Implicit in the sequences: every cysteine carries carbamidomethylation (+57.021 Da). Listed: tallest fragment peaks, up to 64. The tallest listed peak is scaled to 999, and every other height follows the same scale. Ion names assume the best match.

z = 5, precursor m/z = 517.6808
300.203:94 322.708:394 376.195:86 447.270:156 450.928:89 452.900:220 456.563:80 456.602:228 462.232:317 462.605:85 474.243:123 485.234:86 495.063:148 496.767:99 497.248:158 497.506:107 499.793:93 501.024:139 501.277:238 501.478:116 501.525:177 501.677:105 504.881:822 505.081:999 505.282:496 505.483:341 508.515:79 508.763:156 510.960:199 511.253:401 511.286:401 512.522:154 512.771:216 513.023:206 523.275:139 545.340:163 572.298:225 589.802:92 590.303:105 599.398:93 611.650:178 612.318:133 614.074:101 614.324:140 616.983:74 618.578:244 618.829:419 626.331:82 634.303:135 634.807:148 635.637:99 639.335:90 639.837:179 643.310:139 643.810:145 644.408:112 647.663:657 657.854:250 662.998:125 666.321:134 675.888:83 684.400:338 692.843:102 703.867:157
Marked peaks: b5(2+) (300.20); y5(2+) (322.71); prec-CH4SO(5+) (504.88); prec-CH4SO(5+) isotope (505.08); prec-CH4SO(5+) 2nd isotope (505.28); prec-CH4SO(5+) 3rd isotope (505.48); b13(3+) (523.28); y4 (545.34); b14(3+) (572.30); b5 (599.40); y15(3+) (616.98); y5 (644.41); b16(3+) (647.66)
Assignment: SRKVKHIQGDRM(+15.99)DFPEVERKL
Estimated confidence: 90%
Lower-ranked matches: nothing close
Chemical formula: C111H186N36O33S | Theoretical neutral mass: 2583.3704 Da | Error: -1.1 ppm | Intensity explained: 36% | Bonds covered: 6 of 20 | Protein: 38 kDa ribosome-associated protein (Rap38, Q6Y682)

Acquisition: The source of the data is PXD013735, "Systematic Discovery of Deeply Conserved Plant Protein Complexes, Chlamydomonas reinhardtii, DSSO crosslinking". The sample originates from Chlamydomonas reinhardtii. Cleavage enzyme: chymotrypsin. Run on Orbitrap Fusion Lumos, fragmented with CID.